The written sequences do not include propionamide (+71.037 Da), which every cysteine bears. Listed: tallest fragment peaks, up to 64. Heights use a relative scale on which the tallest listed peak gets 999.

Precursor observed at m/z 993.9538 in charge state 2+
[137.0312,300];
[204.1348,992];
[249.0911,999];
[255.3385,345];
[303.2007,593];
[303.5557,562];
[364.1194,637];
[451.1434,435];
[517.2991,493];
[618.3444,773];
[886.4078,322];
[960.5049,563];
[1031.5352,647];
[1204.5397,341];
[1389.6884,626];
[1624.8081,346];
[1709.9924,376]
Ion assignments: 204.1348 y2+, 303.2007 y3+, 517.2991 y5+, 618.3444 y6+, 960.5049 y9+, 1031.5352 y10+, 1389.6884 y13+, 249.0911 b2+, 364.1194 b3+, 451.1434 b4+
Possible peptides:
#1 M[Oxidation]TDSFTEQADQVTAE[Methyl]VGK [0.90]
Formula: C82H131N21O34S
Theoretical neutral mass: 1985.8888 Da
Error: +2.1 ppm
Bonds covered: 10 of 17
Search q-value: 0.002
Protein: Dihydropteridine reductase (QDPR, Q3T0Z7)
Position in protein: 54-71
Organism: Bos taurus
Neutral mass: 1985.893 Da
Order not fixed by the main ion series: M1-T2, T6-Q8, D10-V12, A14-E15, G17-K18

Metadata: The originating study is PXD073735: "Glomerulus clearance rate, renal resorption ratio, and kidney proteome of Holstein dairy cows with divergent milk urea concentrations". The sample originates from Bos taurus. Recorded for this sample: strain: German Holstein; material: kidney cortex and medulla; medium: total mixed ration, 15% crude protein. Digested with trypsin. The instrument was Q Exactive HF.